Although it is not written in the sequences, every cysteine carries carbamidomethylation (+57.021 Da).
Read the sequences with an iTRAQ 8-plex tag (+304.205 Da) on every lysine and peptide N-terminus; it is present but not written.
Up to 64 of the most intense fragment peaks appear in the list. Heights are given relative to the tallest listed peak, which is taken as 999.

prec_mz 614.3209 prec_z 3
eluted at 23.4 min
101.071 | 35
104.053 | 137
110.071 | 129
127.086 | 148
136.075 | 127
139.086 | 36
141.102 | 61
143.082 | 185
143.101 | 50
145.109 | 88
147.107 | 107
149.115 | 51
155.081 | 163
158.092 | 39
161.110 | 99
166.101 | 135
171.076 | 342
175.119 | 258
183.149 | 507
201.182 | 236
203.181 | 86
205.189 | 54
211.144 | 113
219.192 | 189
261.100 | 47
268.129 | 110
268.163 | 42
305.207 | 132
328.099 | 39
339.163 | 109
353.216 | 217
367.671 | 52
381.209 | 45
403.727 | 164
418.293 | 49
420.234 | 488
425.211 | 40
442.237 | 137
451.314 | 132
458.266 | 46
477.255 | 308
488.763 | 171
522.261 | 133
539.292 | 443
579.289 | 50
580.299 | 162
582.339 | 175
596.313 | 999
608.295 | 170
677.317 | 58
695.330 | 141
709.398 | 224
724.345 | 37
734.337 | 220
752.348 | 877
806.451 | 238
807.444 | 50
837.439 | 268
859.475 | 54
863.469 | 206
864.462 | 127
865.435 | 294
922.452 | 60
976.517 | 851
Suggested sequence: DGMSGLP(ox)GPIGPP(ox)GPR
Certainty: 70%
Annotation:
104.053,imm(M)
127.086,int. GP-CO
143.082,int. P(ox)G-CO
155.081,int. GP
158.092,y1-NH3
171.076,int. P(ox)G
175.119,y1
183.149,int. PI-CO
211.144,int. PI
268.129,int. P(ox)GP
268.163,int. GPI
381.209,int. LP(ox)GP
403.727,y8++
420.234,b1
425.211,y4-NH3
442.237,y4
477.255,b2
488.763,y10++
522.261,y5-NH3
539.292,y5
579.289,y6-NH3
580.299,a3
596.313,y6
608.295,b3
677.317,b4-H2O
695.330,b4
709.398,y7
734.337,b5-H2O
752.348,b5
806.451,y8
837.439,a6
863.469,y9
865.435,b6
976.517,y10

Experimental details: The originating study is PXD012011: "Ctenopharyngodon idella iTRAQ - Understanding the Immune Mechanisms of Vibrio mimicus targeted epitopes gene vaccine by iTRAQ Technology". Taxonomy: Ctenopharyngodon idella. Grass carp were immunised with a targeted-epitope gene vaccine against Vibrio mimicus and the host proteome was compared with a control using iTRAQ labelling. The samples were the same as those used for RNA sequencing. Proteolysis: trypsin. MS instrument: Q Exactive.